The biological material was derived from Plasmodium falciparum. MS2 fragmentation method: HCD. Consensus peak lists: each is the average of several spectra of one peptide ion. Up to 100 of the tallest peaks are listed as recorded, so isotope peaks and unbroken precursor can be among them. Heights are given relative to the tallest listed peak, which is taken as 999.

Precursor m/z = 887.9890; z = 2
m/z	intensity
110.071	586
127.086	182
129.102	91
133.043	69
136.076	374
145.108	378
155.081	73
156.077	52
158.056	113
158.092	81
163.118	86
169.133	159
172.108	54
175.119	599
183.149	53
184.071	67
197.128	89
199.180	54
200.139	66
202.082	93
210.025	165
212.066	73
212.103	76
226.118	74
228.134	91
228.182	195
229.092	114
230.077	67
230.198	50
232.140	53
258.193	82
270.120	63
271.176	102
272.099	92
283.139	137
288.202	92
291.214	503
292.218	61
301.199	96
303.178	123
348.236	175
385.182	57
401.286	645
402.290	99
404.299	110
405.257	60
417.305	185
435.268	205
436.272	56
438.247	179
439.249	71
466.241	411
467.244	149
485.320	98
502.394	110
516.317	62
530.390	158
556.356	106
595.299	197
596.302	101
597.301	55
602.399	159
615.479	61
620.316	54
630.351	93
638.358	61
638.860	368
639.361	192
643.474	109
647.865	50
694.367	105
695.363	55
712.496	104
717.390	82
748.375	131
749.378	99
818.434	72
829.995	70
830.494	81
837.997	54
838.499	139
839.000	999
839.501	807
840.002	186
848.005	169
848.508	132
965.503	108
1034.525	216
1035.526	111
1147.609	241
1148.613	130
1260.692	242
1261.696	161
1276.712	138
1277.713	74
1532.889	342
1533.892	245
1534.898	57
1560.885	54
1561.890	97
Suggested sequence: [+144.1021]-K[+144.1021]LLS[+79.9663]FTSNDILR
Confidence: high, 98%
Mods: an iTRAQ 4-plex tag on the N-terminus, an iTRAQ 4-plex tag on K1 and phosphorylation on S4
Matched intensity: 45%
Residues whose order the peaks leave open: none
Peak assignments: precursor-H3PO4++ 839.000 | precursor-H3PO4++ isotope 839.501 | y3 401.286 | y1 175.119 | cleaved tag 145.108 | b9-H3PO4++ 638.860 | y11-H3PO4 1260.692 | y10-H3PO4 1147.609 | y9-H3PO4 1034.525 | b9-H3PO4++ isotope 639.361 | precursor-H3PO4++ 2nd isotope 840.002 | b1 417.305 | y11-H3PO4 isotope 1261.696 | b2 530.390 | b9-H3PO4 1276.712 | y10-H3PO4 isotope 1148.613 | y9-H3PO4 isotope 1035.526 | a2 502.394 | b3 643.474 | y8 965.503 | b4-H3PO4 712.496 | y2-NH3 271.176 | y3 isotope 402.290 | y5 630.351 | y2 288.202 | y6 717.390 | y1-NH3 158.092 | b9-H3PO4 isotope 1277.713 | y7 818.434 | y4 516.317 | a3 615.479